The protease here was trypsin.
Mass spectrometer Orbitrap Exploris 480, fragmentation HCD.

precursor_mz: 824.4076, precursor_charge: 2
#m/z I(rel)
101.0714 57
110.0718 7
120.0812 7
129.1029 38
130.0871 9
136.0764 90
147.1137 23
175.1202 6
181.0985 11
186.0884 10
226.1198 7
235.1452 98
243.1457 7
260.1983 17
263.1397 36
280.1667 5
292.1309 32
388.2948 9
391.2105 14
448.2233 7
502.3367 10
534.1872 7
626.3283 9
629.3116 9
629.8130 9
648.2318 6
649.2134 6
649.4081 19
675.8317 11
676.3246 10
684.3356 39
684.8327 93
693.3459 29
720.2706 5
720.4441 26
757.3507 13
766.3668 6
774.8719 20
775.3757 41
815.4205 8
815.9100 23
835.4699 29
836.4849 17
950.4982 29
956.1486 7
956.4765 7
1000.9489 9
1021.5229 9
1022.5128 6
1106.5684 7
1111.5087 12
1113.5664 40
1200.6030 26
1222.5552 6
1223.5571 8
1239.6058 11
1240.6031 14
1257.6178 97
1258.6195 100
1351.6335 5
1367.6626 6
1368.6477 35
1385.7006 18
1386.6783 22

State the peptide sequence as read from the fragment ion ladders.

The uncharged mass of the precursor at m/z 824.4076 (2+) is 1646.801 Da.

Stepping through the y ions from the C-terminus, beginning from water plus a proton (19.018):
y1 147.1137: +128.0959 = K
y2 260.1983: +113.0846 = L/I
y3 388.2948: +128.0965 = K
y4 502.3367: +114.0419 = N
y5 649.4081: +147.0714 = F
y6 720.4441: +71.0360 = A
y7 835.4699: +115.0258 = D
y8 950.4982: +115.0283 = D
y9 1113.5664: +163.0682 = Y
y10 1200.6030: +87.0366 = S
y11 1257.6178: +57.0148 = G
From the final y ion to the whole peptide (MH+): 390.19 = an unassigned stretch

Series: b; read from: N-terminus; start: a proton (1.007):
b2 263.1397: +262.1324 = possibly V + Y (order not shown)
b4 448.2233: +185.0836 = possibly A + N, or G + Q (order not shown)

Given the precursor mass, the b ion at 263.1397 and the y ion at 1257.6178 break bonds that are 128.06 apart: Q

Sequence with mass gaps: (262.1324 Da)QGSYDDAFNKLK. Each L may be isoleucine.

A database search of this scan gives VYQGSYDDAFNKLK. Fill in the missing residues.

262.1324 = VY (calculated 262.132)
The whole peptide comes to 1646.794 Da, against 1646.801 measured.

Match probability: 99%
Assigned peaks:
1258.6195 y11 iso1
235.1452 a2
1257.6178 y11
684.8327 y12-NH3^2+
136.0764 immonium Y
101.0714 immonium Q
1113.5664 y9
684.3356 y12-H2O^2+
129.1029 y1-H2O
263.1397 b2
1368.6477 y12-NH3
292.1309 int. YQ
950.4982 y8
693.3459 y12^2+
835.4699 y7
1200.6030 y10
720.4441 y6
147.1137 y1
774.8719 y13^2+
649.4081 y5
260.1983 y2
1240.6031 y11-NH3
1239.6058 y11-H2O
502.3367 y4
186.0884 int. QG
388.2948 y3
629.8130 y11^2+ iso1
629.3116 y11^2+
130.0871 y1-NH3
243.1457 int. NK
120.0812 immonium F
448.2233 b4
1367.6626 y12-H2O
766.3668 y13-NH3^2+